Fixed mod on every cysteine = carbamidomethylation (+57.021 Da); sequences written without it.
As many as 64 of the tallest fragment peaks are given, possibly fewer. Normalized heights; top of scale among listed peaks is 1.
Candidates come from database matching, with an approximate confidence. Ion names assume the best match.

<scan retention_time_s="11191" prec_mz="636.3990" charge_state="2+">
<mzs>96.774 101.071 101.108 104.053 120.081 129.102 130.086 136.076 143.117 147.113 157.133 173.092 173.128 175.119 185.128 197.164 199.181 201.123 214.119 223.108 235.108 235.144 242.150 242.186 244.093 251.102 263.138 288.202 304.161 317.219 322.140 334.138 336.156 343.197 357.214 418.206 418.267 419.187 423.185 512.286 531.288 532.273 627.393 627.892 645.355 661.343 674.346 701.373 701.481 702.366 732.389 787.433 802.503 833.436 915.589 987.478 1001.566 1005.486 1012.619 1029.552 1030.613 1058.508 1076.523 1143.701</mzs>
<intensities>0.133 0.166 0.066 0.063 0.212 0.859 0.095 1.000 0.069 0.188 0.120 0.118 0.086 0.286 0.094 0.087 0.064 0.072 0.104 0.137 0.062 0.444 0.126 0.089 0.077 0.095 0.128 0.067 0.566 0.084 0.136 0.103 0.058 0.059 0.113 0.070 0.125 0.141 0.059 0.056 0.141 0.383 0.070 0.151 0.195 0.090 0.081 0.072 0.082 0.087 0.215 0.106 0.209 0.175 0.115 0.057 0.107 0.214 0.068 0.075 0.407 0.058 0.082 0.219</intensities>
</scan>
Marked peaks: 101.108: a1; 129.102: y1-H2O; 130.086: y1-NH3; 147.113: y1; 242.186: b2; 317.219: y3; 357.214: b3; 418.267: y4; 627.393: p-H2O++; 627.892: p-NH3++; 802.503: y8; 915.589: y9; 1030.613: y10; 1143.701: y11
Candidate sequences:
#1 KLDLTALVTGLK | 0.99
Modified residues: none; Calculated monoisotopic mass: 1270.7860 Da; Mass error: -2.0 ppm; Intensity explained: 28%; Backbone bonds with an ion: 7 of 11; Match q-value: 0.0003; Order taken from the database: T5-V8, G10-L11
Probable co-eluting peptide: YSTYAMLAGDTSILDER/3 at m/z 635.97, with 175.119: y1; 251.102: b2; 304.161: y2; 419.187: y3; 532.273: y4; 645.355: y5; 732.389: y6; 833.436: y7; 1005.486: y9; 1076.523: y10

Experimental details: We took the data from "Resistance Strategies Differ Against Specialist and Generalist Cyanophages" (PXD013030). Experimental condition: organism: Synechococcus; treatment: cyanophage infection. Enzyme used for proteolysis: trypsin. Spectra were recorded on Q Exactive using HCD fragmentation.